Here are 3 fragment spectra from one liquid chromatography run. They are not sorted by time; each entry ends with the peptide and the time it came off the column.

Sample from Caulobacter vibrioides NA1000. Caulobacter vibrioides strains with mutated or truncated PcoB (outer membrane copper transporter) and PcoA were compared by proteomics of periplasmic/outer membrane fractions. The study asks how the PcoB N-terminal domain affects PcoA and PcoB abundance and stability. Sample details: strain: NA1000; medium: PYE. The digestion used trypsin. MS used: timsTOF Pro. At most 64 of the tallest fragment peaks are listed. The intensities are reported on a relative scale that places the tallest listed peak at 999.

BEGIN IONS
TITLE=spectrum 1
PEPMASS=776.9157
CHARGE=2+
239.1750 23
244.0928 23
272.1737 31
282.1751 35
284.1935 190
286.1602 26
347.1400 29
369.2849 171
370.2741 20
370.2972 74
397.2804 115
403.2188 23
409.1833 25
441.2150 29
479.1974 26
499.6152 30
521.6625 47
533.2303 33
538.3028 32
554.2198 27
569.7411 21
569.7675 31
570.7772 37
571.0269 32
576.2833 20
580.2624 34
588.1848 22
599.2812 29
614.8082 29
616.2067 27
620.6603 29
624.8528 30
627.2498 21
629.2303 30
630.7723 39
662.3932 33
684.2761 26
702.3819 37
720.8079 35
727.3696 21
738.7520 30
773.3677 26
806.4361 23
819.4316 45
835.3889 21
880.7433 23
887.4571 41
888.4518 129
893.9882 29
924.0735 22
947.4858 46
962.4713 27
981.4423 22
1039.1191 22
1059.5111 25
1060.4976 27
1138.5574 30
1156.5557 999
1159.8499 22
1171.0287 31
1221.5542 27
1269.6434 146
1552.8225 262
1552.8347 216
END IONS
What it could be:
1) LGLIPGDGGAWLMPR	0.99
Peaks accounted for:
- 272.1737: y2
- 284.1935: b3
- 369.2849: a4
- 397.2804: b4
- 403.2188: y3
- 569.7675: y11-H2O^2+
- 702.3819: y5
- 887.4571: y8
- 1059.5111: y10
- 1138.5574: y11-H2O
- 1156.5557: y11
- 1269.6434: y12
- 1552.8347: precursor
Recorded at 53.3 min

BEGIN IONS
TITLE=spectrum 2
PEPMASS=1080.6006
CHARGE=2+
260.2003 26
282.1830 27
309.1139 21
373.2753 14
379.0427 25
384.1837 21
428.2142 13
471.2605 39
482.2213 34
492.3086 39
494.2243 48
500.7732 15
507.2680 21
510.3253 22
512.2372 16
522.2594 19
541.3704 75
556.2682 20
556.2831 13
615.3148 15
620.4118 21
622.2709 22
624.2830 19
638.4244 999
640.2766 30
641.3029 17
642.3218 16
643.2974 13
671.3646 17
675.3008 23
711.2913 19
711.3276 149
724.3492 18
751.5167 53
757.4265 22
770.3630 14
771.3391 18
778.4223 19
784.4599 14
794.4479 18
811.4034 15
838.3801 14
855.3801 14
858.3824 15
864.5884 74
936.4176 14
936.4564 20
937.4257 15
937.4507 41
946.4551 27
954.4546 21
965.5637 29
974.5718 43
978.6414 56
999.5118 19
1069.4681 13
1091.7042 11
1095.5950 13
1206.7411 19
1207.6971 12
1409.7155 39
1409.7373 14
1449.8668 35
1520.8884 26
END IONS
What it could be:
1) (pyro)-QTPTTQAGSVDLNLIPPALIK	0.99
Peaks accounted for:
- 260.2003: y2
- 282.1830: PAL internal
- 373.2753: y3
- 428.2142: PTTQ internal
- 494.2243: b5-H2O
- 512.2372: b5
- 541.3704: y5
- 556.2682: PTTQAG internal
- 622.2709: b6-H2O
- 638.4244: y6
- 711.3276: b7
- 751.5167: y7
- 855.3801: b9
- 864.5884: y8
- 936.4564: b10-H2O
- 937.4257: b10-NH3
- 954.4546: b10
- 965.5637: y19-H2O^2+
- 974.5718: y19^2+
- 978.6414: y9
- 1069.4681: b11
- 1091.7042: y10
- 1206.7411: y11
- 1409.7155: b14
- 1449.8668: y14
- 1520.8884: y15
Recorded at 58.1 min

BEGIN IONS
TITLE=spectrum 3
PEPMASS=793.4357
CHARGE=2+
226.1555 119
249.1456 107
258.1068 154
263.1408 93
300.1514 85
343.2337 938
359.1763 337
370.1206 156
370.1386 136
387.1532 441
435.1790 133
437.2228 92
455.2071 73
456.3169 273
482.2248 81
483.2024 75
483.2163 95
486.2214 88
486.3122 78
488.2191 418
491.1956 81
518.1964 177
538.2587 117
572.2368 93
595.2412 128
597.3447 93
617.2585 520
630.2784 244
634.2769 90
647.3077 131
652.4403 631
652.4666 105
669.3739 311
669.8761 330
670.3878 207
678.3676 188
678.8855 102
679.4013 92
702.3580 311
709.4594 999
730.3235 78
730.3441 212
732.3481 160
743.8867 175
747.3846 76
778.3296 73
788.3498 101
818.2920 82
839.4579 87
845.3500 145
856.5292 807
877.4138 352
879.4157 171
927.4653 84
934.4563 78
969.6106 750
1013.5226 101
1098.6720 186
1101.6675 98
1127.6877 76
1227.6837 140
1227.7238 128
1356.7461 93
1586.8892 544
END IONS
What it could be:
1) VMQEEIFGPVLPVK	0.99
Peaks accounted for:
- 258.1068: QE internal
- 343.2337: y3
- 359.1763: b3
- 387.1532: QEE internal
- 456.3169: y4
- 488.2191: b4
- 617.2585: b5
- 652.4403: y6
- 669.3739: y12-H2O^2+
- 669.8761: y12-NH3^2+
- 709.4594: y7
- 730.3441: b6
- 856.5292: y8
- 877.4138: b7
- 969.6106: y9
- 1098.6720: y10
- 1227.6837: y11
Recorded at 47.6 min